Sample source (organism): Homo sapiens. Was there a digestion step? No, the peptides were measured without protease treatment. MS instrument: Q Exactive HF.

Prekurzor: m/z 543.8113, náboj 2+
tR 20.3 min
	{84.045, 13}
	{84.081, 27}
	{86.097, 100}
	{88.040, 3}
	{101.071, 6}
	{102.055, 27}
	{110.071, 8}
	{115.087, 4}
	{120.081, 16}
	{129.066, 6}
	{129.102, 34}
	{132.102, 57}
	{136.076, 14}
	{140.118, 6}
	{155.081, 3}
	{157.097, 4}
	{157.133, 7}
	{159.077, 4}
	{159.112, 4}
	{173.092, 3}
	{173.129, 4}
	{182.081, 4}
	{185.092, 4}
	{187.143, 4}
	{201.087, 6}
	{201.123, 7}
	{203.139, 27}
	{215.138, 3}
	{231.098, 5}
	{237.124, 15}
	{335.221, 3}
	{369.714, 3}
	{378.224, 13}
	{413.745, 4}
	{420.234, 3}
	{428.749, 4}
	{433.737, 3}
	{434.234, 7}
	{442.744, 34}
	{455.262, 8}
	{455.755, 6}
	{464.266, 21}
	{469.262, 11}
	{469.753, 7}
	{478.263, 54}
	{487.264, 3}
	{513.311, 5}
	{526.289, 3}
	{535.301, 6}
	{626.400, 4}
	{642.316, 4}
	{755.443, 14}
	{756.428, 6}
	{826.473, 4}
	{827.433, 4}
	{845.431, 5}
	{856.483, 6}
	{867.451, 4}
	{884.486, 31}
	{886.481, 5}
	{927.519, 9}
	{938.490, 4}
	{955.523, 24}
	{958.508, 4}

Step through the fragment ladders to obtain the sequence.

Precursor (2+) at m/z 543.8113: neutral mass 1085.608 Da.

y series, read from the C-terminus, beginning at water plus a proton (19.018):
y1 132.102: +113.084 = L/I
y2 203.139: +71.037 = A
y ion 845.431: +642.292 = an open gap
y ion 958.508: +113.077 = L/I
Taking the last y ion from MH+ leaves 128.11 = K

b series, read from the N-terminus, beginning at a proton (1.007):
b ion 513.311: +512.304 = an open gap
b ion 626.400: +113.089 = L/I
b ion 755.443: +129.043 = E
b ion 884.486: +129.043 = E
b ion 955.523: +71.037 = A
Step from the final b ion to the whole peptide (MH+ - H2O): 113.08 = L/I

Joining the ladders at b 513.311 and y 845.431: 271.12 = possibly D + R

These singly charged ions give only part of the sequence: KL<gap 271.12>LEEAL. Read L as L or I.

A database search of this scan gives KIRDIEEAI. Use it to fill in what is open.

Gap 271.12 -> RD (271.128)
Whole peptide: calculated 1085.608 Da, measured 1085.608.

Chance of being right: 98%
Assigned peaks:
immonium L/I 86.097
y1 132.102
b8^2 478.263
b7^2 442.744
b7 884.486
y2 203.139
immonium K-NH3 84.081
immonium E 102.055
b8 955.523
b6 755.443
b6^2 378.224
immonium E-H2O 84.045
b8-H2O^2 469.262
a8 927.519
b7-NH3^2 434.234
b8-NH3^2 469.753
a7 856.483
EA internal 201.087
precursor-NH3^2 535.301
y7 845.431
b4 513.311
y8 958.508
b5 626.400
b8-NH3 938.490
b7-NH3 867.451
y7-H2O 827.433
b6-NH3^2 369.714
b7-H2O^2 433.737
EA-CO internal 173.092
immonium D 88.040